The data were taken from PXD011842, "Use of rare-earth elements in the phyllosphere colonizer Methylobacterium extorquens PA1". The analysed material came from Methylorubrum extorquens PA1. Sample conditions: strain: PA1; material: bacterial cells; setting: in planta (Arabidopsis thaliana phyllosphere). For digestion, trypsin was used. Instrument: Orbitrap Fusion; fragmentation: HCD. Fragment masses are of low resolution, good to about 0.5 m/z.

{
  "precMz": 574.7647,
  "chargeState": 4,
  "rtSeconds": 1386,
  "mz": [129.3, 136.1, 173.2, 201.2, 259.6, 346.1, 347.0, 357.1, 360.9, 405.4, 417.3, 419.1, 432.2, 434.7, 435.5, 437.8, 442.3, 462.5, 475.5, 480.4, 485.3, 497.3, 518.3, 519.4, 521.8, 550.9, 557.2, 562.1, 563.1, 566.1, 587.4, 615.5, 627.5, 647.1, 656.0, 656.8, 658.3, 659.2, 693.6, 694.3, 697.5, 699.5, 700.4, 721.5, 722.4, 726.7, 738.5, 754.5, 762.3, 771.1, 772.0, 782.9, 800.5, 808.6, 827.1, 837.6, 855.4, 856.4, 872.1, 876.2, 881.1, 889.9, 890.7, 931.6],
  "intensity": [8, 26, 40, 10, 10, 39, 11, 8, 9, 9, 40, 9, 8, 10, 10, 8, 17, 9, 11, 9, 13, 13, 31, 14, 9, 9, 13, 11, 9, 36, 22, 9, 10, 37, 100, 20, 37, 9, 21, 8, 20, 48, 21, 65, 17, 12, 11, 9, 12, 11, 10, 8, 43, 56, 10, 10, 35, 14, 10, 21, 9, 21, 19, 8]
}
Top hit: TVRQPDGTMGERDDGYTAGNR, probability 0.99
PTMs: none | Calculated mass: 2295.0298 Da | Precursor mass error: -0.1 ppm | Backbone bonds with an ion: 12 of 20 | Order not shown by the fragments: T1-V2, P5-D6, G10-D14, G19-R21
Peak annotations: y12²⁺ = 656.0; y13²⁺ = 721.5; b15²⁺ = 808.6; y19³⁺ = 699.5; y15²⁺ = 800.5; a2 = 173.2; y4 = 417.3; y3 = 346.1; b8 = 855.4; y5 = 518.3; imm(Y) = 136.1; b16²⁺ = 889.9; b6 = 697.5; b8 M+1 = 856.4; y5 M+1 = 519.4; b4 = 485.3; y7 = 738.5; b2 = 201.2; y11²⁺ or b17³⁺ = 627.5; b7 = 754.5; b17-H2O²⁺ = 931.6; b3 = 357.1